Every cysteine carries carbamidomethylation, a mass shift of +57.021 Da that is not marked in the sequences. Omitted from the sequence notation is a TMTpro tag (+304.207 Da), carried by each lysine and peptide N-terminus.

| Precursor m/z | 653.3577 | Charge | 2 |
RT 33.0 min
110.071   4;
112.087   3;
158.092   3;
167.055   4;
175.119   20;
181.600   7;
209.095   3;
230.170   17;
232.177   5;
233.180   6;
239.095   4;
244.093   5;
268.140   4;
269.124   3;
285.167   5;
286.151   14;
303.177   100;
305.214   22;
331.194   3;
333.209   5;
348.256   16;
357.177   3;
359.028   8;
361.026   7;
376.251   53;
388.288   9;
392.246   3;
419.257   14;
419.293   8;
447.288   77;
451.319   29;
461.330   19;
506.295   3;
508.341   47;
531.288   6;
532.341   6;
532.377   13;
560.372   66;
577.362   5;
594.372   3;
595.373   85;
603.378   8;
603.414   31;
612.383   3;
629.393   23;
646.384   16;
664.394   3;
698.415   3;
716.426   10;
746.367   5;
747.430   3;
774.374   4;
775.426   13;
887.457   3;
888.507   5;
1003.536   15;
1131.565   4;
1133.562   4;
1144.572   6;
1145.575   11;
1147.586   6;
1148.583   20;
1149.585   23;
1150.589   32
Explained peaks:
  303.177 y2
  305.214 intact tag
  175.119 y1
  646.384 b3
  1003.536 b6
  419.257 b1
  286.151 y2-NH3
  775.426 b4
  531.288 y4
  532.341 b2
  285.167 y2-H2O
  888.507 b5
  774.374 y6
  158.092 y1-NH3
  357.177 internal LNE
  747.430 a4
  887.457 y7
  112.087 Imm-R-NH3
Call: NLNELDQR
Match confidence: 0.99
Mods: only the fixed ones
Precursor mass error: -0.1 ppm
Explained intensity: 26%
From protein: Cis-retinol/3alpha hydroxysterol short-chain dehydrogenase-like protein (Rdh16f2, Q8K3M1)
Organism: Mus musculus
Order taken from the database: none

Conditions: Sample organism: Mus musculus. Sample details: material: liver; mixed channels: liver from 8 mouse strains (129S1/SvImJ, A/J, C57BL/6J, CAST/EiJ, NOD/ShiLtJ, NZO/HlLtJ, PWK/PhJ, WSB/EiJ). The proteins had been digested by trypsin. MS instrument: Orbitrap Eclipse | fragmentation: HCD.